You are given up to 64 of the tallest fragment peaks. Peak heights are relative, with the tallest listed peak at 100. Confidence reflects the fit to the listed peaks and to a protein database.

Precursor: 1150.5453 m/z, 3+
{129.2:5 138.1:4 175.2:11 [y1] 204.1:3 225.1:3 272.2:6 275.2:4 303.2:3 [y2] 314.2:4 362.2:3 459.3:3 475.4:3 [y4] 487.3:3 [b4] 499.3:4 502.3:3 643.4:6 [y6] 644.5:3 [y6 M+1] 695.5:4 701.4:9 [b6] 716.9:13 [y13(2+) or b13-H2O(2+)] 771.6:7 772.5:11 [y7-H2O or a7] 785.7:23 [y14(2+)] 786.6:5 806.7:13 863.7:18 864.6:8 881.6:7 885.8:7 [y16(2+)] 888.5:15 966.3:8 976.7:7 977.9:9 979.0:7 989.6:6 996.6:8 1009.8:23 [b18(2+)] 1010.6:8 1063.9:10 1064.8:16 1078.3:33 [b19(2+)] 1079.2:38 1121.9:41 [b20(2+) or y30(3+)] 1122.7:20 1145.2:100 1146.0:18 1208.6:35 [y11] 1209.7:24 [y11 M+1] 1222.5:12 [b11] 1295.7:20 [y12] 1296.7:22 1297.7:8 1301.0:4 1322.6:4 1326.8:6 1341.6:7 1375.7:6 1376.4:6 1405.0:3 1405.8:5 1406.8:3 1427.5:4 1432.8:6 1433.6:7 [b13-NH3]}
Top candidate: SENRVDVTSSFPMTETVHHSPAYSFPAATQR 90%
Mods: none | Formula: C149H225N43O50S | Cleavages seen: 12 of 30 | From protein: DISP complex protein LRCH3 (Lrch3, Q8BVU0) | Taxon: Mus musculus

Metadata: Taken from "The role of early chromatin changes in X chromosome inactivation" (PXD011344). Source organism: Mus musculus. Sample details: strain: TX1072 female embryonic stem cell line or derived clone; material: embryonic stem cell nuclear extract; extract: anti-FLAG immunoprecipitation, on-bead digest. Digestion of the proteins employed trypsin. Precursors were fragmented using HCD; instrument: Orbitrap Fusion. Fragments were measured at unit resolution, so match them within 0.5 m/z.